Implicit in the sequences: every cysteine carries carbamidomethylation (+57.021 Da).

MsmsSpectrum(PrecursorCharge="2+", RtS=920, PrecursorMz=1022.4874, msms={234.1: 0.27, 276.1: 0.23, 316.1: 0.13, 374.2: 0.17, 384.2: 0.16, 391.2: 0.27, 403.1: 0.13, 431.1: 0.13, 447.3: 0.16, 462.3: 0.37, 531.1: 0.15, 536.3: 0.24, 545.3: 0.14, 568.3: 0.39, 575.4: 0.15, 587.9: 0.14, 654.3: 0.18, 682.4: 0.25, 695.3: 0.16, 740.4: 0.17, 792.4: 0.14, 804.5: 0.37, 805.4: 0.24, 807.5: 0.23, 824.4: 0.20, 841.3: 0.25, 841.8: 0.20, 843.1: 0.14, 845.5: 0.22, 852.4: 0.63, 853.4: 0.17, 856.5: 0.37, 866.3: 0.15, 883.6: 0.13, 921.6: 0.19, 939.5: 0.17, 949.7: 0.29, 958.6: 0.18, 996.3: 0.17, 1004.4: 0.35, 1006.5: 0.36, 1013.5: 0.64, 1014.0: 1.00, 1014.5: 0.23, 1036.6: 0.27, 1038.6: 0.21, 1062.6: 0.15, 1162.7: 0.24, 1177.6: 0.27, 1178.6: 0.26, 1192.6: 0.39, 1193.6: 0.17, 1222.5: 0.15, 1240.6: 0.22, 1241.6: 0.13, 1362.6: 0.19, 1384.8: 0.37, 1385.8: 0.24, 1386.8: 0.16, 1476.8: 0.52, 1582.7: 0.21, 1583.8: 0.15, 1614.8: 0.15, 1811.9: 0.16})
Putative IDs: {"AGSGSAHNGISVSDGGLDEVSK": "secure, 99%"}
Mods: none
Mass error: +4.8 ppm
Explained intensity: 51%
Source protein: Glutamate-1-semialdehyde 2,1-aminomutase (hemL, A9A1A0)
Position in protein: 149-170
Protein's organism: Nitrosopumilus maritimus
Fragment ions:
ion	m/z
y2	234.1
y4	462.3
b7	568.3
y12-H2O²⁺	587.9
a8	654.3
b8	682.4
y8	804.5
y8+i	805.4
y16²⁺	807.5
a10	824.4
b10	852.4
b10+i	853.4
b19²⁺	856.5
b11	939.5
b21²⁺ or y20-H2O²⁺	949.7
y20²⁺	958.6
y10	1006.5
precursor-H2O²⁺	1013.5
b12	1038.6
y12	1192.6
y12+i	1193.6
b14-H2O	1222.5
b14	1240.6
b14+i	1241.6
y14	1362.6
y15	1476.8
b18	1582.7
b18+i	1583.8
y19-NH3	1811.9

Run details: Sample species: Nitrosopumilus maritimus SCM1. Mid-exponential cells; proteins extracted by modified bead-beating method, trypsin digested; LC-MS/MS on Dionex nanoLC coupled to Thermo Orbitrap Fusion. Recorded for this sample: strain: SCM1; material: whole cells; medium: trace metal clean medium with 1 mM ammonia. Digest: trypsin. The peptides were measured on Orbitrap Fusion. Expect fragment mass errors of up to 0.5 m/z.